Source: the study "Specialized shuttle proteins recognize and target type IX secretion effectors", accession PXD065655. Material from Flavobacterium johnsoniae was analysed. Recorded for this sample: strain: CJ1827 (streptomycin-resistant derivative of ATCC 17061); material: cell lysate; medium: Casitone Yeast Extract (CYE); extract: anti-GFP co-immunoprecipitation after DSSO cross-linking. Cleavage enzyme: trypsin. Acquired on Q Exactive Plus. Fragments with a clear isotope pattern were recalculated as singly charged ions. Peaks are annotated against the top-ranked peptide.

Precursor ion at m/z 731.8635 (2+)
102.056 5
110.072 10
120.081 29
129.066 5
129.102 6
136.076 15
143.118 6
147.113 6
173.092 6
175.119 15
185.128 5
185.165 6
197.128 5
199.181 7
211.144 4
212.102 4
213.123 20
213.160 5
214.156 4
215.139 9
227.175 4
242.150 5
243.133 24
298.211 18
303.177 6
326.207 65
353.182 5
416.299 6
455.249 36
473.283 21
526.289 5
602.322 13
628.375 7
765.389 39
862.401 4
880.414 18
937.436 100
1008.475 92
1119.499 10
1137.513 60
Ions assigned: 937.436 [y8], 1008.475 [y9], 326.207 [b3], 1137.513 [y10], 765.389 [y6], 455.249 [b4], 243.133 [internal LE], 473.283 [y4], 213.123 [b2], 880.414 [y7], 298.211 [a3], 175.119 [y1], 136.076 [Y immonium], 602.322 [y5], 1119.499 [y10-H2O], 215.139 [internal LE-CO], 199.181 [internal LL-CO], 303.177 [y2], 102.056 [E immonium], 242.150 [internal LQ], 526.289 [b5], 185.128 [a2], 129.066 [internal AG], 214.156 [internal LQ-CO], 227.175 [internal LL], 862.401 [y7-H2O]
Candidate sequences:
  (+27.99)-ALLEAGDYEGLQR | 90%
Modified residues: formylation on the N-terminus
Chemical formula: C63H99N17O23
Calculated mass: 1461.7100 Da
Error: +1.7 ppm
Intensity explained: 85%
Cleavages seen: 10 of 12
From protein: Small ribosomal subunit protein uS14 (rpsN, A5FN08)
Observed mass: 1461.712 Da